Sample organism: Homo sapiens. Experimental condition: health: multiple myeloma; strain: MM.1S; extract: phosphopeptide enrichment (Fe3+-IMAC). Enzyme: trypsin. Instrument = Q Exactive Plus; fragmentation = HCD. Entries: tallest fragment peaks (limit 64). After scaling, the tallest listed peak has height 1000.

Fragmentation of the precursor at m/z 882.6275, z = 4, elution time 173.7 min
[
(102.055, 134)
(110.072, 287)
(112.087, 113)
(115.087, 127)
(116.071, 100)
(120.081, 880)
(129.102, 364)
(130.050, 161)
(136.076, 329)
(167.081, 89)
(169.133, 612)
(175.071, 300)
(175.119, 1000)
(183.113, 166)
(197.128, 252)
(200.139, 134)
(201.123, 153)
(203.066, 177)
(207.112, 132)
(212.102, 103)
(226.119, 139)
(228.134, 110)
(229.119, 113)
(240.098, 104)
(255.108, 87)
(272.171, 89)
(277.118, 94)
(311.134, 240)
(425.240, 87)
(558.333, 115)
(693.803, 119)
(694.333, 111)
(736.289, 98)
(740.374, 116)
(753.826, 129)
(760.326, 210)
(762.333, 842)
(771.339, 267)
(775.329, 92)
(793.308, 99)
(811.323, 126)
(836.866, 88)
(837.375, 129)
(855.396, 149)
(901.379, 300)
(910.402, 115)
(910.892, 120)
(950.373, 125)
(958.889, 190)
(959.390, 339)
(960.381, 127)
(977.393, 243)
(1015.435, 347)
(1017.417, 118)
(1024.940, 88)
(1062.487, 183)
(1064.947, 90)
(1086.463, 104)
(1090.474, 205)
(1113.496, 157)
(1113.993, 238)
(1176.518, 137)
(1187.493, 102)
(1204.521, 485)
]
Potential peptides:
- DSFDDRGPSLNPVLDYDHGSRS(ph)QESGYYDR, 60%
- DSFDDRGPSLNPVLDYDHGS(ph)RSQESGYYDR, 35%
From protein: Matrin-3 (MATR3, P43243) | Protein positions: 187-216 | Organism: Homo sapiens | Precursor neutral mass: 3526.481 Da
What each peak is for the first candidate: 175.119 is y1, 760.326 is y6, 1017.417 is y8, 811.323 is y13^2+, 950.373 is y15^2+, 775.329 is y19^3+, 203.066 is b2, 736.289 is b6, 793.308 is b7, 977.393 is b9, 1090.474 is b10, 1204.521 is b11, 693.803 is y12-H3PO4^2+, 762.333 is y13-H3PO4^2+, 901.379 is y15-H3PO4^2+, 958.889 is y16-H3PO4^2+, 1015.435 is y17-H3PO4^2+, 1113.496 is y19-H3PO4^2+, 959.390 is b9-H2O, 1187.493 is b11-NH3, 175.071 is a2, 1062.487 is a10, 169.133 is PV-CO internal, 183.113 is SL-H2O internal, 197.128 is PV internal, 200.139 is LN-CO internal, 201.123 is SL internal, 212.102 is NP internal, 228.134 is LN internal, 229.119 is LD internal, 425.240 is PVLD internal, 102.055 is immonium E, 110.072 is immonium H, 112.087 is immonium R-NH3, 120.081 is immonium F, 136.076 is immonium Y, 1113.993 is y19-H3PO4^2+ 13C